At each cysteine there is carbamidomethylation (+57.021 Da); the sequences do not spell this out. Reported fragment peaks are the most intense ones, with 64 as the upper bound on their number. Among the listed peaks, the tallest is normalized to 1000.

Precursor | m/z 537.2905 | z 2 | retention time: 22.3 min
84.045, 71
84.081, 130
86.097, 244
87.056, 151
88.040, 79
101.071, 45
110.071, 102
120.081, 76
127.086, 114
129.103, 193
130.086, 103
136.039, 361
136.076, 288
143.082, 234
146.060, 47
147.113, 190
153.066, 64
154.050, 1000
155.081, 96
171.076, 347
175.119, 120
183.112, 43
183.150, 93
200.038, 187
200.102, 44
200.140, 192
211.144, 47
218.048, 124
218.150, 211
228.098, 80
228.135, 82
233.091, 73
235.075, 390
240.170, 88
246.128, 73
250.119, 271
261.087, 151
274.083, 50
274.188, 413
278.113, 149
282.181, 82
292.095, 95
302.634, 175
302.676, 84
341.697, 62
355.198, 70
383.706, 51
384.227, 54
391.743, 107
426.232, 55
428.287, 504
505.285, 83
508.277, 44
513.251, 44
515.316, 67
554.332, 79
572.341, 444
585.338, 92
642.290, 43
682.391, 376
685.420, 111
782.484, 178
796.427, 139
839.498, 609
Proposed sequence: SM(ox)GPIGSPLAK 0.90
Modified residues: oxidation on M2; Elemental formula: C46H80N12O15S; Error: +7.2 ppm; Matched intensity: 44%; Observed mass: 1072.566 Da
Ion assignments: [(839.498, "y9"), (428.287, "y4"), (572.341, "y6"), (235.075, "b2"), (171.076, "b2-CH4SO"), (86.097, "imm(L/I)"), (218.150, "y2"), (129.103, "y1-H2O"), (200.140, "y2-H2O"), (147.113, "y1"), (782.484, "y8"), (84.081, "imm(K-NH3)"), (685.420, "y7"), (391.743, "y8²⁺"), (130.086, "y1-NH3"), (292.095, "b3"), (505.285, "parent-CH4SO²⁺"), (282.181, "internal PLA"), (228.098, "b3-CH4SO"), (554.332, "y6-H2O"), (355.198, "internal PIGS"), (515.316, "y5"), (274.083, "b3-H2O")]

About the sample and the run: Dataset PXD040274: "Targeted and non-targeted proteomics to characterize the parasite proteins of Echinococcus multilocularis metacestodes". Source organism: Echinococcus multilocularis. Recorded for this sample: material: metacestode vesicle tissue; method: nanoLC C18, Q Exactive, data-dependent label-free. The proteins had been digested by trypsin. Fragmentation mode: HCD.